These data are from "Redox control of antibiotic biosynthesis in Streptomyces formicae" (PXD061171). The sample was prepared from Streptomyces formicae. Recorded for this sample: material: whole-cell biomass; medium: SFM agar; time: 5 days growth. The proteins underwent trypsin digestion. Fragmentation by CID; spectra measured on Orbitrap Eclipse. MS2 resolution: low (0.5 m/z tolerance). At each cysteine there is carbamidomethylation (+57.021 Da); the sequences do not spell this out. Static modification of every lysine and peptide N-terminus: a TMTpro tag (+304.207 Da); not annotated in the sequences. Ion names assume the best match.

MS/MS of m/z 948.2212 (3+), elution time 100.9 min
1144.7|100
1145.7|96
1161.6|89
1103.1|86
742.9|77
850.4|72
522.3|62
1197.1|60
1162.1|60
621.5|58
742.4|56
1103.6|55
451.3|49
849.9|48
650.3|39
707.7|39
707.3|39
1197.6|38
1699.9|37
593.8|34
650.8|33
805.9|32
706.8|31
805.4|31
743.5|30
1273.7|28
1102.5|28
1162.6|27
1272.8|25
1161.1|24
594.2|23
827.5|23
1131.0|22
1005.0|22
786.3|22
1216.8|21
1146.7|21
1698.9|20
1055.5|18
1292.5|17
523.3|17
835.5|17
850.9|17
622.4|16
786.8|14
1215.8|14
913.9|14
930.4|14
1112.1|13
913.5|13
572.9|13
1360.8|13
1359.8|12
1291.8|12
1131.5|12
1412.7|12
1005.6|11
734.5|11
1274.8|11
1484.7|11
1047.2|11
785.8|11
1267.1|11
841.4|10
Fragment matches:
451.3	y(1)
522.3	y(2)
523.3	y(2) iso1
572.9	y(8)++
621.5	y(3)
622.4	y(3) iso1
707.3	b(11)++
734.5	y(4)
742.9	b(12)++
786.3	b(13)++
805.4	b(14)-H2O++
835.5	y(5)
850.4	b(15)++
1005.0	b(18)++
1055.5	b(19)++
1102.5	b(20)-H2O++
1112.1	b(20)++
1144.7	y(8)
1161.6	b(21)++
1197.1	b(22)++
1215.8	y(9)
1272.8	y(10)
1359.8	y(11)
1360.8	y(11) iso1
1412.7	b(11)
1698.9	b(15)
Peptide: AADDPQVNALLASGAPVITLVAK (prob. 0.90)
Modified residues: only the fixed ones; Calculated mass: 2841.6461 Da; Precursor mass error: -1.5 ppm; Explained intensity: 45%; Bonds covered: 10 of 22; Protein match: Citramalate synthase (KY5_5702, A0A291QG03); Protein positions: 91-113; Taxon: Streptomyces formicae; Order not fixed by the main ion series: A1-L11, P16-I18